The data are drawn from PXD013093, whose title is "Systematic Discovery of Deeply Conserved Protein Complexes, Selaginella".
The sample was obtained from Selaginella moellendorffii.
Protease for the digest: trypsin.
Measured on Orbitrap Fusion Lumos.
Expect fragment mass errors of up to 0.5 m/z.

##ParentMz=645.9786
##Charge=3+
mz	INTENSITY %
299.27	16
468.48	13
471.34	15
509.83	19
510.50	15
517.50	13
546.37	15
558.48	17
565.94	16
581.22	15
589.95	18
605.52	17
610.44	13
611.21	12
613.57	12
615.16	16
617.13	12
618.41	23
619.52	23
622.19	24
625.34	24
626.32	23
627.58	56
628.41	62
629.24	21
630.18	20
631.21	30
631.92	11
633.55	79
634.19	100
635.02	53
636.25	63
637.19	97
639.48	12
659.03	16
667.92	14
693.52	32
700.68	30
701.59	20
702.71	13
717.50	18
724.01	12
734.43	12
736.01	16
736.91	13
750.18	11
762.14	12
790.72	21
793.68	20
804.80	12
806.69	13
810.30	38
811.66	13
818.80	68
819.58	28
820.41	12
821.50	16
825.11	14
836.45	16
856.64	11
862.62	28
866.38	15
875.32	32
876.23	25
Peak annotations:
y4: 546.37
y5: 693.52
y10++: 610.44
y12++: 724.01
b6: 717.50
b10++: 565.94
b14++: 825.11
Call: KTMEINPDNSIM(+15.99)EELR (0.90)
Modified residues: oxidation on M12
Molecular formula: C79H134N22O30S2
Calculated mass: 1934.9078 Da
Bonds covered: 6 of 15
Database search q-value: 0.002
Observed mass: 1934.914 Da